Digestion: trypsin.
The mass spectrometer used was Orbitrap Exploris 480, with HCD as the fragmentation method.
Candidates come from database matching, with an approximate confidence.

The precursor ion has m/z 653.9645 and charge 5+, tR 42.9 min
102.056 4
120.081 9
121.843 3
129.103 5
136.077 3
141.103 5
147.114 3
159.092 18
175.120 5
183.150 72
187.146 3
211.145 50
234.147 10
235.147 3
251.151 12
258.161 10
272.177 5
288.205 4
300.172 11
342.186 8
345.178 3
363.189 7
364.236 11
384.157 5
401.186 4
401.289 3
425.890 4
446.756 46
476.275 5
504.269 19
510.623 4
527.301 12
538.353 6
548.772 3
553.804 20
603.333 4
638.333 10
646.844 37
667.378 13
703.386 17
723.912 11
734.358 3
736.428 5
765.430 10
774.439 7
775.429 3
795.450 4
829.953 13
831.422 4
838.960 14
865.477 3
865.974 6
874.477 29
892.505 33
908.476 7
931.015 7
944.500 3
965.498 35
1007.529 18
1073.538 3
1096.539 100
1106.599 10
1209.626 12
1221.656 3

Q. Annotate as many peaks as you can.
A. y7++ = 446.756, y10++ = 646.844, y7 = 892.505, b15++ = 874.477, y9++ = 553.804, y8++ = 504.269, y8 = 1007.529, imm W = 159.092, y11++ = 703.386, b14++ = 838.960, b14-H2O++ = 829.953, int. PVQQLT = 667.378, b2 = 251.151, b4 = 527.301, b12++ = 723.912, b3 = 364.236, int. LW = 300.172, y9 = 1106.599, b13-H2O++ = 765.430, y10-NH3++ = 638.333, b13++ = 774.439, b16++ = 931.015, b15-H2O++ isotope = 865.974, y4 = 538.353, int. LW-CO = 272.177, y1 = 175.120, y6 = 795.450, int. WVD = 401.186, imm E = 102.056, y2 = 288.205, b15-H2O++ = 865.477, imm Y = 136.077, y3 = 401.289

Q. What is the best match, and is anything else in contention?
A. LHLYPKEPVQQLTEAILWVDPQEHLIR (very high, 99%)

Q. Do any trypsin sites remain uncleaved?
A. 1, after K6.

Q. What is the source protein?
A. Outer-membrane lipoprotein carrier protein (DVU_1668, Q72BG8, Nitratidesulfovibrio vulgaris), residues 144 to 170.

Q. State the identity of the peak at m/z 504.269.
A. You are looking at y8++ at m/z 504.269, which corresponds to the last 8 residues (DPQEHLIR), charge 2+.